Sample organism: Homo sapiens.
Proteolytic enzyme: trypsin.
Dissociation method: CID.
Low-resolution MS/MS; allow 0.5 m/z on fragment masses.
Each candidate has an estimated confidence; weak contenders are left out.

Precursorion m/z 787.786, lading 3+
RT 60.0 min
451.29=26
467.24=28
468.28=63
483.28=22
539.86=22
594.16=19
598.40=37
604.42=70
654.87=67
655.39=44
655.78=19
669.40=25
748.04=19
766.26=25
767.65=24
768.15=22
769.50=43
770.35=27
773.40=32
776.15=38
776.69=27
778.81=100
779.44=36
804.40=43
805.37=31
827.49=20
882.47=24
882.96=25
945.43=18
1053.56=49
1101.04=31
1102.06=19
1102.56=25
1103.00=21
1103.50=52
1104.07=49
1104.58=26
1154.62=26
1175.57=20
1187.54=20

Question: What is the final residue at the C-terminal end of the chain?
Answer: K, that is, lysine.

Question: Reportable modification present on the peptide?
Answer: Yes. Reportable: a TMTpro tag on the N-terminus, a TMTpro tag on K2 and a TMTpro tag on K12.

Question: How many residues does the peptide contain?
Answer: The peptide is 12 residues long.

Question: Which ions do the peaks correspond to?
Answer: {"451.29": "y1+", "483.28": "b3++", "539.86": "b4++", "598.40": "y2+", "604.42": "b5++", "654.87": "b6++", "768.15": "b8++", "827.49": "y4+", "882.96": "b10++", "1053.56": "y6+", "1154.62": "y7+"}

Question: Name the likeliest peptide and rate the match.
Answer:
* [+304.2071]-EK[+304.2071]VIETPENDFK[+304.2071] [99%]

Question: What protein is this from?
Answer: Nuclear speckle splicing regulatory protein 1 (NSRP1, Q9H0G5), residues 270 to 281.

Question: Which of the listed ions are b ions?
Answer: b3, b4, b5, b6, b8 and b10.

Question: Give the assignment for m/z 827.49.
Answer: m/z 827.49, ion y4+, the last 4 residues (NDFK), charge 1+.

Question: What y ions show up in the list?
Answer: y1, y2, y4, y6 and y7.